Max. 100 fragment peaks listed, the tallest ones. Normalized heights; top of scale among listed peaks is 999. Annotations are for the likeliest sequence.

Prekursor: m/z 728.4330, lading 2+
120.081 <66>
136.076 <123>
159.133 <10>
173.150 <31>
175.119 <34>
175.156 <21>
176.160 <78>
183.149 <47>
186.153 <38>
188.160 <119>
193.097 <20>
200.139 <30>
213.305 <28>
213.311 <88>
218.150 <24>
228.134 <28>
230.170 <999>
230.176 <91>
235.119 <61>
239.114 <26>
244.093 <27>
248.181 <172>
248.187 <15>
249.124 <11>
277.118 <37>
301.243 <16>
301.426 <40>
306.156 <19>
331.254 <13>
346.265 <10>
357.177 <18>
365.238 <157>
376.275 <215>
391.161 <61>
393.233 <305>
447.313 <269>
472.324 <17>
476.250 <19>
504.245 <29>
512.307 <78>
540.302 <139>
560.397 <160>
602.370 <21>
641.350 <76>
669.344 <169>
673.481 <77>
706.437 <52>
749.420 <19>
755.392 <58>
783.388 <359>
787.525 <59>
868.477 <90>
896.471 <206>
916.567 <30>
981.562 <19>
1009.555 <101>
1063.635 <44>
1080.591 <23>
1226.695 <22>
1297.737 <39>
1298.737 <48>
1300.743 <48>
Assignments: cleaved tag at 230.170, b4 at 783.388, b1 at 393.233, y2 at 447.313, y1 at 376.275, b5 at 896.471, b3 at 669.344, y3 at 560.397, a1 at 365.238, b2 at 540.302, imm. Y at 136.076, b6 at 1009.555, a5 at 868.477, a2 at 512.307, y4 at 673.481, a3 at 641.350, imm. F at 120.081, FEN internal at 391.161, y5 at 787.525, a4 at 755.392, y7 at 1063.635, FE internal at 277.118, y6 at 916.567, NL-CO internal at 200.139, FENL internal at 504.245, NL internal at 228.134, EN internal at 244.093, b7 at 1080.591, a6 at 981.562, ENL internal at 357.177, FE-CO internal at 249.124
Candidate sequences:
1) [+229.1629]-YFENLLAK[+229.1629] | 99%
Mods: a TMT 6/10/11-plex tag on the N-terminus and a TMT 6/10/11-plex tag on K8 | Calculated mass: 1454.8539 Da | Error: -1.7 ppm | Share of listed intensity explained: 76% | Bond coverage: 7 of 7 | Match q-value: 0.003 | Protein's organism: Mus musculus | Specificity: one end was not made by the enzyme | Residues whose order the peaks leave open: none

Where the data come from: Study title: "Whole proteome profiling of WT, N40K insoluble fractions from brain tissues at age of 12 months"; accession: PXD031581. Biological source: Mus musculus. Sample conditions: run type: fraction series; material: hippocampus; time: 12 months of age; extract: RIPA-insoluble fraction (8 M urea, 2% SDS); tmt mix: wild type and N40K transgenic; fraction: 29. Digestion of the proteins employed trypsin. Spectra were acquired by HCD fragmentation; the instrument was Q Exactive HF.